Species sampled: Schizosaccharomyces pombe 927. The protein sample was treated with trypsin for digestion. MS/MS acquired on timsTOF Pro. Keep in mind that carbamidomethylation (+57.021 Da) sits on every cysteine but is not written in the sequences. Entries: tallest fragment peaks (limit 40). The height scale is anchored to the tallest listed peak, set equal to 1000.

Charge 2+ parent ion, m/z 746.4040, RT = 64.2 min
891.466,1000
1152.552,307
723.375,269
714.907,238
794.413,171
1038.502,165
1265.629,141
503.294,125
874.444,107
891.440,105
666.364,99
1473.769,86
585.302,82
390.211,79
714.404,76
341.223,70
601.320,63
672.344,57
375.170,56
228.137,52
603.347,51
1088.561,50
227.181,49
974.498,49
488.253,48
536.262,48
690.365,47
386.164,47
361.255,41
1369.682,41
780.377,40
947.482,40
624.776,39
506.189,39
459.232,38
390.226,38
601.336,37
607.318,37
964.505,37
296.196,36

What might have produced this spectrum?
ILINM[Oxidation]PAGYISQR
Confidence in the match: high, 99%
Next best: -

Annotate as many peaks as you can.
375.170 int INM[Oxidation]; 390.211 y3; 488.253 int LINM[Oxidation]; 503.294 y4; 601.336 b5; 666.364 y5; 714.404 precursor-CH4SO++; 723.375 y6; 794.413 y7; 874.444 y8-NH3; 891.466 y8; 974.498 y9-CH4SO; 1038.502 y9; 1152.552 y10; 1265.629 y11